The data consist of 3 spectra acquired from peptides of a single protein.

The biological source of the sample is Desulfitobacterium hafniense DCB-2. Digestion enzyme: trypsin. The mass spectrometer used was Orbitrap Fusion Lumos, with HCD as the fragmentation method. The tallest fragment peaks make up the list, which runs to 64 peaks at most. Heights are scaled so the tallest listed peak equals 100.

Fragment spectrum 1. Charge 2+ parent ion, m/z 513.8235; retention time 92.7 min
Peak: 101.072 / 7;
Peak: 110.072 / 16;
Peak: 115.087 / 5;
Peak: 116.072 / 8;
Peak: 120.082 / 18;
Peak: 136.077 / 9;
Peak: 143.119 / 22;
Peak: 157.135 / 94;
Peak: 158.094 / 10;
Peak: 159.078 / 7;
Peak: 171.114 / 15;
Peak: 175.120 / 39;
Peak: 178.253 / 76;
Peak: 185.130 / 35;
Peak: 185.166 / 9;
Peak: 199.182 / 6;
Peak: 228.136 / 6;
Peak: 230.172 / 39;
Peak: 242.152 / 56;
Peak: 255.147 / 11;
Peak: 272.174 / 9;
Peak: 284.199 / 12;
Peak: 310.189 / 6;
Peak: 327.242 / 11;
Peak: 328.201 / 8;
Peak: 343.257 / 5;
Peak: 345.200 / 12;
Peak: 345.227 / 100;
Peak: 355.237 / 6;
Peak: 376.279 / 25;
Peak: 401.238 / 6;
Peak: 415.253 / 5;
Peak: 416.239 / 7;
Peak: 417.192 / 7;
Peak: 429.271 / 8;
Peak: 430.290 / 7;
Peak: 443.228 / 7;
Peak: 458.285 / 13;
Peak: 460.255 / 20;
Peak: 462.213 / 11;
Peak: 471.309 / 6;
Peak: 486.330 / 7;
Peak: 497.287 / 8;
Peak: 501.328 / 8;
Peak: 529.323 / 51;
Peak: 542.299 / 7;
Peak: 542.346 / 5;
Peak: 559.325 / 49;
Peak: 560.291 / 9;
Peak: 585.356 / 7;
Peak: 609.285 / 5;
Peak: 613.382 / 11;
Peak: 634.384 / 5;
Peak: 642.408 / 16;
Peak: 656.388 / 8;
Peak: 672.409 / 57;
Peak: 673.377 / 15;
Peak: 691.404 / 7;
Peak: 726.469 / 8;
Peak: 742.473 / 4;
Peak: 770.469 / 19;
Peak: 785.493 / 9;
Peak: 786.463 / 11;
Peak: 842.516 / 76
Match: ALGLIVDGLR, 0.99
Annotated peaks: int LG-CO 143.119 | a2 157.135 | y1-NH3 158.094 | int LG 171.114 | y1 175.120 | b2 185.130 | b3 242.152 | int LGL 284.199 | a4 327.242 | y3-NH3 328.201 | y3 345.227 | b4 355.237 | y4-NH3 443.228 | y4 460.255 | y5-NH3 542.299 | y5 559.325 | y6 672.409 | y7 785.493 | y8 842.516

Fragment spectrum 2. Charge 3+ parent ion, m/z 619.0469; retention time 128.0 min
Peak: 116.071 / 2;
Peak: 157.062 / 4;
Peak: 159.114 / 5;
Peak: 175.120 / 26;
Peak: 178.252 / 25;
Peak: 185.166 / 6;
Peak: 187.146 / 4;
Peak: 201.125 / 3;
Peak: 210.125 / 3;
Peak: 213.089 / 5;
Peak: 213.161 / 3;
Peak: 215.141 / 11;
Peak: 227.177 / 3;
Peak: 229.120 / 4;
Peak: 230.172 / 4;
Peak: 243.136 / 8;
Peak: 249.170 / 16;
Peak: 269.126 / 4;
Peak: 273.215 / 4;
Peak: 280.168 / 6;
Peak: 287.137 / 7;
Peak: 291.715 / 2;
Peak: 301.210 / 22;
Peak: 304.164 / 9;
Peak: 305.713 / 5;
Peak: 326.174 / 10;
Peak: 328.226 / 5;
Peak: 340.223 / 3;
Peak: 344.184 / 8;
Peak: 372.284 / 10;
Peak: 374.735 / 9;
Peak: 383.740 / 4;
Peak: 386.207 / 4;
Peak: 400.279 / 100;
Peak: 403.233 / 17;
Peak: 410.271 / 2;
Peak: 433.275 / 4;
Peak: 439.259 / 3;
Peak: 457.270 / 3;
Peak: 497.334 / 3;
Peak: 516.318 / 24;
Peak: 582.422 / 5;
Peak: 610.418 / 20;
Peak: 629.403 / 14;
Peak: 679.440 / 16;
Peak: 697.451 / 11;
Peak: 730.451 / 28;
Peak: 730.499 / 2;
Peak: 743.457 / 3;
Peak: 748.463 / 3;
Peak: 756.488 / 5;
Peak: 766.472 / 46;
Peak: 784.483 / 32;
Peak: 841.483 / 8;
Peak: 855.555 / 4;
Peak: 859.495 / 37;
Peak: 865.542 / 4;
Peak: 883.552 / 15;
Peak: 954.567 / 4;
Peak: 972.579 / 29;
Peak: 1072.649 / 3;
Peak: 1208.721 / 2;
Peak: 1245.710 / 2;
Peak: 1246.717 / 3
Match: (+229.16)-AVPLSSVLETLLVER, 0.99
Annotated peaks: y1 175.120 | int VL-CO 185.166 | int TL-CO 187.146 | int LS 201.125 | int VL 213.161 | int TL 215.141 | int LL 227.177 | int VE 229.120 | whole tag 230.172 | int LE 243.136 | a1 273.215 | y2-NH3 287.137 | b1 301.210 | y2 304.164 | int LET-H2O 326.174 | int TLL 328.226 | int LET 344.184 | a2 372.284 | y3-NH3 386.207 | b2 400.279 | y3 403.233 | int LETL 457.270 | b3 497.334 | y4 516.318 | a4 582.422 | b4 610.418 | y5 629.403 | b5-H2O 679.440 | b5 697.451 | y6 730.451 | a6 756.488 | b6-H2O 766.472 | b6 784.483 | y7-H2O 841.483 | a7 855.555 | y7 859.495 | b7-H2O 865.542 | b7 883.552 | y8-H2O 954.567 | y8 972.579 | b10-H2O 1208.721 | y11 1245.710 | y11 iso1 1246.717

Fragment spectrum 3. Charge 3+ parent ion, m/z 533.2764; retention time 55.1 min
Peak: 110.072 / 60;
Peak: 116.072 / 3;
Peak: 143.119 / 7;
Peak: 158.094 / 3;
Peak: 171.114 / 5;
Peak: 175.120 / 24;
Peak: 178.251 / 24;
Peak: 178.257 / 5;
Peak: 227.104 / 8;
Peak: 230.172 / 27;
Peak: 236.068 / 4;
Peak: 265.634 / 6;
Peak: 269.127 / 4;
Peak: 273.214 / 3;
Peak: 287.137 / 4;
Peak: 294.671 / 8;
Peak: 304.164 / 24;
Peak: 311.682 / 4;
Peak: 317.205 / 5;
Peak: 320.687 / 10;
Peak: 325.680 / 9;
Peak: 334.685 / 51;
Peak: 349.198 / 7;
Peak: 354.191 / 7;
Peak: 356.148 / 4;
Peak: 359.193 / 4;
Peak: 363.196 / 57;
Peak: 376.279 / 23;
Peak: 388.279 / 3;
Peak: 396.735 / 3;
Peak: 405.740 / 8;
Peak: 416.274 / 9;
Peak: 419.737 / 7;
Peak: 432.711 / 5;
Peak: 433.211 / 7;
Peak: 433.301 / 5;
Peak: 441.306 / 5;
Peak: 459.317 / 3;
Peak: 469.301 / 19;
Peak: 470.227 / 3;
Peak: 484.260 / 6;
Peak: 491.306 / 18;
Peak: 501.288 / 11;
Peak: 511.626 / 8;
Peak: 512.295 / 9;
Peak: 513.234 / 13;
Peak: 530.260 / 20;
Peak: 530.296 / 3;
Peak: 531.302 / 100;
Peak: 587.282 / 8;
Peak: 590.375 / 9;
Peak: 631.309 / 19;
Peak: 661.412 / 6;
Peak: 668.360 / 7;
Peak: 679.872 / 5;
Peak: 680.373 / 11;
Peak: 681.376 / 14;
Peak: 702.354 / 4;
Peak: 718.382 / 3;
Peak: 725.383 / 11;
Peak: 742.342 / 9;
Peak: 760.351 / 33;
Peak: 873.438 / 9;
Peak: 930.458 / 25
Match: (+229.16)-SVDHGIETPEER, 0.99
Annotated peaks: H immonium 110.072 | int GI-CO 143.119 | y1-NH3 158.094 | int GI 171.114 | y1 175.120 | int PE 227.104 | whole tag 230.172 | y4++ 265.634 | y2-NH3 287.137 | y2 304.164 | b1 317.205 | b4-H2O++ 325.680 | b4++ 334.685 | b5-H2O++ 354.191 | int PEE 356.148 | b5++ 363.196 | a2 388.279 | b2 416.274 | b6++ 419.737 | y3 433.211 | b7++ 484.260 | y4-NH3 513.234 | y4 530.260 | b3 531.302 | y5 631.309 | b4 668.360 | b5 725.383 | y6-H2O 742.342 | y6 760.351 | y7 873.438 | y8 930.458

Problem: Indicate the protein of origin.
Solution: Chemotaxis protein CheA (Dhaf_4155, B8FTS1).

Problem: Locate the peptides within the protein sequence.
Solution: SVDHGIETPEER (460-471), AVPLSSVLETLLVER (605-619), ALGLIVDGLR (670-679).

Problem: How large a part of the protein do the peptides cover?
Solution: Coverage by residue: 37 of 729 (5%).